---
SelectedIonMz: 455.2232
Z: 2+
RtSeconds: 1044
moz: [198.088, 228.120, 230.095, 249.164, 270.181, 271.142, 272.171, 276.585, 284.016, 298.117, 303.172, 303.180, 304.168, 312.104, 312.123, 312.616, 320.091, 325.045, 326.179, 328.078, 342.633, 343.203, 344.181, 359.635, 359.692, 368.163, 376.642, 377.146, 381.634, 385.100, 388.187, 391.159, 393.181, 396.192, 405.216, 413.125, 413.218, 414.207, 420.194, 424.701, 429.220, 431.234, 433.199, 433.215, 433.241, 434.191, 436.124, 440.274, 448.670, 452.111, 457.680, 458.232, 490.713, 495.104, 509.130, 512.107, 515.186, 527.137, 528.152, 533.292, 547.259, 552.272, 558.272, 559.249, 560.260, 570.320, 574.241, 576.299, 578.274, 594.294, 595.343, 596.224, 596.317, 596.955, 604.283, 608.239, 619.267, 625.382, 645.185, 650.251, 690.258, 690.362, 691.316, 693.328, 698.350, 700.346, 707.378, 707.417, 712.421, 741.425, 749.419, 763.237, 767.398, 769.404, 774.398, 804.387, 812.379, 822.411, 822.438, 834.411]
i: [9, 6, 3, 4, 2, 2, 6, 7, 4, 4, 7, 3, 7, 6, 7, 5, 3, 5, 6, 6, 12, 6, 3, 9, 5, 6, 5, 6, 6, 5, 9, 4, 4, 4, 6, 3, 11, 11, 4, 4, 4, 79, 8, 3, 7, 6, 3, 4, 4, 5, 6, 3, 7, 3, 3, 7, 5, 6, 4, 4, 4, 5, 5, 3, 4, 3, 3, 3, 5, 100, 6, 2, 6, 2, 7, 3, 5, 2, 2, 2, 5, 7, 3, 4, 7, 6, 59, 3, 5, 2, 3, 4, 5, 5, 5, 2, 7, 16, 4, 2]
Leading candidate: SDLYQAGR (prob. 99%)
Mods: none | Formula: C38H60N12O14 | Precursor error: -3.7 ppm | Share of listed intensity explained: 38% | Protein match: Probable cytosol aminopeptidase (pepA, A0A0H3C759) | Position in protein: 168-175 | Observed mass: 908.432 Da | Order not shown by the fragments: A6-R8
Peak identities:
* 303.18 = y3
* 414.21 = y4-NH3
* 431.23 = y4
* 594.29 = y5
* 690.36 = y6-NH3
* 707.38 = y6
* 804.39 = y7-H2O
* 822.41 = y7

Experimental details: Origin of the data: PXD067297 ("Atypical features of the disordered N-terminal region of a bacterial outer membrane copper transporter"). Organism: Caulobacter vibrioides NA1000. Peptides were generated by digestion with trypsin. Spectrometer: timsTOF Pro.